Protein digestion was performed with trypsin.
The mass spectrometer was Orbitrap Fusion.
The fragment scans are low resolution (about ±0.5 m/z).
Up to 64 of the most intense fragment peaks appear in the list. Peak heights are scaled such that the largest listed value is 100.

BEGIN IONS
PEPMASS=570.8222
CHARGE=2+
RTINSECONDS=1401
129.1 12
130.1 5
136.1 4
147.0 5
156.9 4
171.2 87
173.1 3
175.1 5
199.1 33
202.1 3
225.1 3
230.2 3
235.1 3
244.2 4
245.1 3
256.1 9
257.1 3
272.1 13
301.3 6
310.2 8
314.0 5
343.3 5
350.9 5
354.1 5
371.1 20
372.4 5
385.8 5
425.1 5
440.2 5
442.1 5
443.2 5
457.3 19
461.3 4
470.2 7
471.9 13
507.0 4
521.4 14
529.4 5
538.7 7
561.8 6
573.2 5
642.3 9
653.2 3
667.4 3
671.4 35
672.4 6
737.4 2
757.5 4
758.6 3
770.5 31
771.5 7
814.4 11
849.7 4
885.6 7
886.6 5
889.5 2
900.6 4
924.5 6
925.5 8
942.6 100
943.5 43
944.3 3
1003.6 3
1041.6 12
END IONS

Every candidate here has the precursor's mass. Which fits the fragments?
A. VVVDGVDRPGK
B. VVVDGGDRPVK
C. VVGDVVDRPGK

C
Totals of matched b and y ions: 10 for A, 10 for B and 16 for C.

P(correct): 0.99
Annotated peaks:
- 129.1: y1-H2O
- 147.0: y1
- 171.2: a2
- 199.1: b2
- 256.1: b3
- 301.3: y3
- 343.3: a4
- 371.1: b4
- 385.8: y7^2
- 457.3: y4
- 470.2: b5
- 471.9: y9^2
- 521.4: y10^2
- 561.8: precursor-H2O^2
- 671.4: y6
- 672.4: y6+i
- 770.5: y7
- 771.5: y7+i
- 885.6: y8
- 886.6: y8+i
- 924.5: y9-H2O
- 925.5: y9-NH3
- 942.6: y9
- 943.5: y9+i
- 1041.6: y10